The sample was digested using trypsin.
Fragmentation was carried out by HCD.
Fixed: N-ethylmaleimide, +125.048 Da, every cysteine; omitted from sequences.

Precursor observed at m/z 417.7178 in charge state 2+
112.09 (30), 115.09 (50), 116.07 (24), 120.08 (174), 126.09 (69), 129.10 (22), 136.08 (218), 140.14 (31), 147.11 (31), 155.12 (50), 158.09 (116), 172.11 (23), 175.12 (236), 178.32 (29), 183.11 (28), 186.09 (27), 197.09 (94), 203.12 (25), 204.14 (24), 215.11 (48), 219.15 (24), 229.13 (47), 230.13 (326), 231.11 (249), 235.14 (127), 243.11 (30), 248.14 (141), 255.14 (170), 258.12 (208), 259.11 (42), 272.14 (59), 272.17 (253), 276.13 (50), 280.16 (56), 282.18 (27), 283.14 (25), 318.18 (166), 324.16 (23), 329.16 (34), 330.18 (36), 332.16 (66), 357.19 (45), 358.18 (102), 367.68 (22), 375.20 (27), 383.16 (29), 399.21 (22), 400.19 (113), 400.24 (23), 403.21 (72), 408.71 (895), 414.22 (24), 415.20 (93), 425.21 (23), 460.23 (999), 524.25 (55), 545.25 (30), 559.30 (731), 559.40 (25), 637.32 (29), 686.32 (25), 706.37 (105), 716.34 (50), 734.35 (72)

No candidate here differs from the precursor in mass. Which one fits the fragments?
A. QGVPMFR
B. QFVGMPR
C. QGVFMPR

Candidate B: QFVGMPR. For the b and y ions, the match counts are 3 for A, 9 for B and 5 for C.

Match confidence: confident, 99%
Ions assigned: 112.09: imm. R-NH3, 120.08: imm. F, 158.09: y1-NH3, 175.12: y1, 248.14: a2, 255.14: y2-NH3, 258.12: b2-H2O, 259.11: b2-NH3, 272.17: y2, 276.13: b2, 280.16: y5²⁺, 357.19: b3-H2O, 358.18: b3-NH3, 375.20: b3, 403.21: y3, 408.71: precursor-H2O²⁺, 415.20: b4-NH3, 460.23: y4, 545.25: b5-H2O, 559.30: y5, 706.37: y6